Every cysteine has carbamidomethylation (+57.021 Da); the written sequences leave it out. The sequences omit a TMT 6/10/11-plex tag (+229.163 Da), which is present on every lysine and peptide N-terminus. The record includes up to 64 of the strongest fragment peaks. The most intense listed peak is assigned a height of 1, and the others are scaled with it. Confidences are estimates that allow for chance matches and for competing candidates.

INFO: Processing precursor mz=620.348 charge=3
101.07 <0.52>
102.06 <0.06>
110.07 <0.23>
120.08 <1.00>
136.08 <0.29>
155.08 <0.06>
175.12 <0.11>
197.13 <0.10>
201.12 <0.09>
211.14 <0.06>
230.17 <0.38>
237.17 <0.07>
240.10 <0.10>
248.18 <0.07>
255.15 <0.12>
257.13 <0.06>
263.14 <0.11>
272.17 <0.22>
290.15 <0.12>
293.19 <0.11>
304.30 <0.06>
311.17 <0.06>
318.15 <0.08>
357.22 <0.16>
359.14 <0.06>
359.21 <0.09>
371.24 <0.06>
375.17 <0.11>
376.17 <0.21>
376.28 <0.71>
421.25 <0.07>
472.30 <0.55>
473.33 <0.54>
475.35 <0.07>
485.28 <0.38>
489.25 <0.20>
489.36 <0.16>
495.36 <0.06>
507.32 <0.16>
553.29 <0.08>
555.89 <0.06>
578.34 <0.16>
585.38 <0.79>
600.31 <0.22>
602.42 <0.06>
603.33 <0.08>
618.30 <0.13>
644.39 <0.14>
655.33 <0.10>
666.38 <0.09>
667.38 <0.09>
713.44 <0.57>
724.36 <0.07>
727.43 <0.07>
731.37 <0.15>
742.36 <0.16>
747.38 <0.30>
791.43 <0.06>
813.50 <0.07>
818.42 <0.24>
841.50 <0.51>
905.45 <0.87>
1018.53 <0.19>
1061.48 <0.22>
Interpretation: ELLQQISAFDNVPR (secure)
Molecular formula: C80[13C]4H136N21[15N]O25
Theoretical neutral mass: 1858.0152 Da
Intensity explained: 58%
Protein match: Cell growth-regulating nucleolar protein (Lyar, Q6AYK5)
Organism: Rattus norvegicus
Observed mass: 1858.022 Da
Residues the ladder does not order: none
What each peak is: 101.07 -> Imm-Q, 102.06 -> Imm-E, 120.08 -> Imm-F, 175.12 -> y1, 197.13 -> internal-VP, 201.12 -> internal-IS, 230.17 -> whole tag, 255.15 -> y2-NH3, 257.13 -> internal-QQ, 272.17 -> y2, 311.17 -> internal-NVP, 359.21 -> b1, 371.24 -> y3, 472.30 -> b2, 485.28 -> y4, 585.38 -> b3, 600.31 -> y5, 713.44 -> b4, 747.38 -> y6, 813.50 -> a5, 818.42 -> y7, 841.50 -> b5, 905.45 -> y8, 1018.53 -> y9
Likely co-fragmented peptide: YFDSFGDLSSASAIM[Oxidation]GNPK [z=4] - 376.28 -> y1, 473.33 -> y2, 644.39 -> y4, 655.33 -> b3, 742.36 -> b4, 791.43 -> y5, 1061.48 -> b7

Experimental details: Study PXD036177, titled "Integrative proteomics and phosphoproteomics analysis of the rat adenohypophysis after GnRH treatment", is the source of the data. The material is from Rattus norvegicus. Proteins were cut into peptides with trypsin. Data were collected with HCD fragmentation on Q Exactive HF.